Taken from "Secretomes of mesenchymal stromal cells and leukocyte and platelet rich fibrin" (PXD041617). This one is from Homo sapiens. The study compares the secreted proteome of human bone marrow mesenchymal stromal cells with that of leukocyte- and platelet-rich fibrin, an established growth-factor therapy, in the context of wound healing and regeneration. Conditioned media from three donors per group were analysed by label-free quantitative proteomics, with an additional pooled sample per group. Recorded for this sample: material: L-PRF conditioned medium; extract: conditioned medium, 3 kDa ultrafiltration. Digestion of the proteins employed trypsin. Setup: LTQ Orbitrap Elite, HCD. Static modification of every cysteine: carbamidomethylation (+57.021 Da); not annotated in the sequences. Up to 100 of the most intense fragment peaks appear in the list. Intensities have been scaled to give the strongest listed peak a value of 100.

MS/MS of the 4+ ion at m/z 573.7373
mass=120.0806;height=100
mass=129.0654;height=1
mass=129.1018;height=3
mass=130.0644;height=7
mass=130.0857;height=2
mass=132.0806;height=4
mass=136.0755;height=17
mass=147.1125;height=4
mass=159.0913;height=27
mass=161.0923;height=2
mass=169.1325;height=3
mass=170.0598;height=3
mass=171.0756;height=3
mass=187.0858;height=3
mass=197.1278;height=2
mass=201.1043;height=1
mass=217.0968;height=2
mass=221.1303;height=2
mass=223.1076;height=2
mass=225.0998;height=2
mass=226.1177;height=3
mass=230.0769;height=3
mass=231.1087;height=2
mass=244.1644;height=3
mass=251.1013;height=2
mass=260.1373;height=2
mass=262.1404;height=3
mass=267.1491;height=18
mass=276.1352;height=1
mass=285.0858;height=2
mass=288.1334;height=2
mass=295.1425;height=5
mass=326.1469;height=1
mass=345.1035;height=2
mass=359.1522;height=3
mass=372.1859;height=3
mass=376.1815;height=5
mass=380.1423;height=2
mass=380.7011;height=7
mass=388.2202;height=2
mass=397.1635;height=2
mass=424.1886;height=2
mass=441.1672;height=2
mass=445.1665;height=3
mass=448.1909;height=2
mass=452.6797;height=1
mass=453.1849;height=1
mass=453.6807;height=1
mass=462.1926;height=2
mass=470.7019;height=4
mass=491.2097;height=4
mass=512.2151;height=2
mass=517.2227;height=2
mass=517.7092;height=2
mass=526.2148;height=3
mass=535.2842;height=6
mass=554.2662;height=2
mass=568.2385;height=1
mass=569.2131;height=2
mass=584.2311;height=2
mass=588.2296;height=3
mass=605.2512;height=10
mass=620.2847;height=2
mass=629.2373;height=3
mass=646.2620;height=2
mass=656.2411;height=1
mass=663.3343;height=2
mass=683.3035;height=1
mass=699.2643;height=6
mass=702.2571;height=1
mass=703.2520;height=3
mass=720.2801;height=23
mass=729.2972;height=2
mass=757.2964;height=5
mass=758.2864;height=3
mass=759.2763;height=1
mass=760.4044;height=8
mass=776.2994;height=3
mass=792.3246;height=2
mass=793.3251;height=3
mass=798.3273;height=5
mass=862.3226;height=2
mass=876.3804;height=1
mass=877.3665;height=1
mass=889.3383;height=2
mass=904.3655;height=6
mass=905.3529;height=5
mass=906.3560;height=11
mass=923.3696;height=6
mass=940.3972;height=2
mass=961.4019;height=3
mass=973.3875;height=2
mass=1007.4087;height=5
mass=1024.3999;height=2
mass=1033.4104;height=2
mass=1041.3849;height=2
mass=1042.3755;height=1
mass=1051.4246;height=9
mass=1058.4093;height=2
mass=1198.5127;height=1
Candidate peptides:
* FFTSHN[Deamidated]GMQFSTWDNDNDK (confidence 95%)
Modifications: deamidation on N6
Error: -1.1 ppm
Bond coverage: 15 of 18
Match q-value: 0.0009
Protein: Fibrinogen gamma chain (FGG, P02679)
Location: 329-347
Neutral mass: 2290.920 Da
Residues whose order the peaks leave open: T3-S4, N6-G7
Labelled peaks: y1 147.1125, y2 262.1404, y3 376.1815, y4 491.2097, y5 605.2512, y6 720.2801, y7 906.3560, y7++ 453.6807, y8 1007.4087, y15++ 905.3529, b2 295.1425, b5 620.2847, b7 792.3246, b8 923.3696, b8++ 462.1926, b9 1051.4246, b9++ 526.2148, b10 1198.5127, y1-H2O 129.1018, y1-NH3 130.0857, y3-NH3 359.1522, y5-NH3 588.2296, y6-H2O 702.2571, y6-NH3 703.2520, y7-NH3 889.3383, y7-NH3++ 445.1665, b8-H2O++ 453.1849, b9-H2O 1033.4104, b9-H2O++ 517.2227, b9-NH3++ 517.7092, a2 267.1491, internal-SH 225.0998, internal-DN 230.0769, internal-TW-CO 260.1373, internal-QF 276.1352, internal-TW 288.1334, internal-TSH 326.1469, internal-DND 345.1035, Imm-F 120.0806, Imm-W 159.0913